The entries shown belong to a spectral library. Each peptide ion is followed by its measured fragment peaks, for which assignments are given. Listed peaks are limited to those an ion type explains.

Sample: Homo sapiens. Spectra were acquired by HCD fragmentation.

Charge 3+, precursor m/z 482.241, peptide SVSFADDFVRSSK
120.081 227 = imm. F
129.102 108 = y1-H2O
130.086 79 = y1-NH3
147.113 127 = y1
159.077 50 = int AD-CO
159.113 1000 = a2
187.072 39 = int AD
187.108 192 = b2
207.113 562 = int SF-CO
235.108 214 = int SF
306.145 34 = int SFA
419.724 46 = y7^2
477.235 36 = y8^2
477.283 30 = y4
512.757 183 = y9^2
576.347 60 = y5
586.290 102 = y10^2
629.807 313 = y11^2
723.414 99 = y6
838.443 100 = y7
953.469 136 = y8
1024.507 222 = y9
How sure: 99%